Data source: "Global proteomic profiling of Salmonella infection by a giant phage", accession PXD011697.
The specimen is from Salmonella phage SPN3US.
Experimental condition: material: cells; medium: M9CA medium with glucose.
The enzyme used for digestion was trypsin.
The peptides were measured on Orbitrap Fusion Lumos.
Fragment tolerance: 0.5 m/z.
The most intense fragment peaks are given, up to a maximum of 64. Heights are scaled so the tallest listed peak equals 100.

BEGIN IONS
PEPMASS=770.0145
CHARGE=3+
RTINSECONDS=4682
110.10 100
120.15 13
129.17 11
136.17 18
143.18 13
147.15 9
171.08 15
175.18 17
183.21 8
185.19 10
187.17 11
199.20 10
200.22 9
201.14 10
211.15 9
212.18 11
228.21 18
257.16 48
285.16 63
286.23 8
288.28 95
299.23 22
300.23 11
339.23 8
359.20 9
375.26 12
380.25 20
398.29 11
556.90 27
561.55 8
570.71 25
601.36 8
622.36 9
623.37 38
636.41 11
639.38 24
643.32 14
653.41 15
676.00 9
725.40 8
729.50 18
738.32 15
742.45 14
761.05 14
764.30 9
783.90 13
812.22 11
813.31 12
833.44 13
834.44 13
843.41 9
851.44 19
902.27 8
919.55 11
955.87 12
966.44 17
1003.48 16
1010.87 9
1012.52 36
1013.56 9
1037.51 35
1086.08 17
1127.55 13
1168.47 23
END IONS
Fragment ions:
110.10,imm H
120.15,imm F
136.17,imm Y
143.18,b2^2
175.18,y1
257.16,a2
285.16,b2
288.28,y2
380.25,b3-18
398.29,b3
570.71,b9^2
623.37,y5
636.41,b10^2
643.32,b5
653.41,y11^2
725.40,b6-17
729.50,b12^2
738.32,y6
742.45,b6
764.30,prec-18^3
783.90,y13^2
833.44,y14^2 or y7-18
843.41,b14^2
851.44,y7
955.87,y16^2
966.44,y8
1003.48,b8
1010.87,b17^2
1012.52,y17^2
1037.51,y9
1086.08,y18^2
1168.47,y10
Potential peptides: {"HFLNMVC(+57.02)THMADLDYGDLR": "99%"}
Formula: C99H150N28O30S3; Calculated mass: 2307.0235 Da; Precursor mass error: -0.8 ppm; Explained intensity: 68%; Backbone bonds with an ion: 14 of 18; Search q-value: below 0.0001; Stretches of unproven order: N4-M5, C7-T8, Y15-D17